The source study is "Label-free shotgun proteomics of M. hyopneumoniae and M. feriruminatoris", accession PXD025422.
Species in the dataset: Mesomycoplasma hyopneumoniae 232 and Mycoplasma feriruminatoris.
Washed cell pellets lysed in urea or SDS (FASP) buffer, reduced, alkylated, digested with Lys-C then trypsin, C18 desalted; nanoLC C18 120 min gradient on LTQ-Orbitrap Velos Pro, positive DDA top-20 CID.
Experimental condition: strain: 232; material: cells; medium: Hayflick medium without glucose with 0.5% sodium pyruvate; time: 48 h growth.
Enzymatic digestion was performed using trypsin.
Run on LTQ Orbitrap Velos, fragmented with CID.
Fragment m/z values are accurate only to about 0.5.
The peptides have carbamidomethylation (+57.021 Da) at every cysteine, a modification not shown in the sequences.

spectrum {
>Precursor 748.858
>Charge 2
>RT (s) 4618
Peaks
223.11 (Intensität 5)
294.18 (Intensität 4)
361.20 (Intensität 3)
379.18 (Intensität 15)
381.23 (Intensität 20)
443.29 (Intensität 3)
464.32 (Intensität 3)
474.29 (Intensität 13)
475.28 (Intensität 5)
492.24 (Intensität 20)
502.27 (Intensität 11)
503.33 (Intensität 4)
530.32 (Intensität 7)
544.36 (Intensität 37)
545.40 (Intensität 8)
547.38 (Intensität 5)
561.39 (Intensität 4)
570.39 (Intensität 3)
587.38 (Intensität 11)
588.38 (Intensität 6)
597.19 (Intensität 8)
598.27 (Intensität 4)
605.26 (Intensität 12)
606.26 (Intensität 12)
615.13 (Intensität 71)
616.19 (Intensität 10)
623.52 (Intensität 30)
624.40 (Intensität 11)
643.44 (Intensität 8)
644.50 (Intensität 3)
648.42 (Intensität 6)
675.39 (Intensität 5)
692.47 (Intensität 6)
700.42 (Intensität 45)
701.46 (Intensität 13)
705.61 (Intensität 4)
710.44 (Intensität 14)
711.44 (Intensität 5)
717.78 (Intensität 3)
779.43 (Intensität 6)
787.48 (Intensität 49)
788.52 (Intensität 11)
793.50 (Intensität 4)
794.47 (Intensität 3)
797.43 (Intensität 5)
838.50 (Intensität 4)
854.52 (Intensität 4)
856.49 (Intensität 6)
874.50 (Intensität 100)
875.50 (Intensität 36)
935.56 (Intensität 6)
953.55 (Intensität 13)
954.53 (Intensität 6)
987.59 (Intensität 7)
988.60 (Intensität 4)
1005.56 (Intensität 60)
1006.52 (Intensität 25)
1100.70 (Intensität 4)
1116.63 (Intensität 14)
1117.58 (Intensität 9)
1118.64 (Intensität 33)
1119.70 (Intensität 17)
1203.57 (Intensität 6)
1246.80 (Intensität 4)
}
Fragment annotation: 294.18 [y2+]; 381.23 [y3+]; 544.36 [y4+]; 643.44 [y5+]; 700.42 [y6+]; 787.48 [y7+]; 874.50 [y8+]; 1005.56 [y9+]; 1118.64 [y10+]; 1246.80 [y11+]; 705.61 [y12++]; 379.18 [b3+]; 492.24 [b4+]; 623.52 [b5+]; 710.44 [b6+]; 797.43 [b7+]; 854.52 [b8+]; 953.55 [b9+]; 1116.63 [b10+]; 1203.57 [b11+]; 856.49 [y8-H2O+]; 987.59 [y9-H2O+]; 1100.70 [y10-H2O+]; 615.13 [y11-H2O++]; 361.20 [b3-H2O+]; 474.29 [b4-H2O+]; 605.26 [b5-H2O+]; 606.26 [b5-NH3+]; 692.47 [b6-H2O+]; 779.43 [b7-H2O+]; 935.56 [b9-H2O+]; 223.11 [a2+]; 464.32 [a4+]; 545.40 [y4+ isotope]; 624.40 [b5+ isotope]; 644.50 [y5+ isotope]; 701.46 [y6+ isotope]; 711.44 [b6+ isotope]; 788.52 [y7+ isotope]; 875.50 [y8+ isotope]; 954.53 [b9+ isotope]; 1006.52 [y9+ isotope]; 1117.58 [b10+ isotope]; 1119.70 [y10+ isotope]
Plausible peptides:
- SYQLMSSGVYSFK (confident, 99%)
Modifications: none
Chemical formula: C68H101N15O21S
Intensity explained: 88%
Backbone bonds with an ion: 11 of 12
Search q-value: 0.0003
From protein: Large ribosomal subunit protein uL23 (rplW, Q601L3)
Species: Mesomycoplasma hyopneumoniae
Neutral mass: 1495.701 Da
Order taken from the database: F12-K13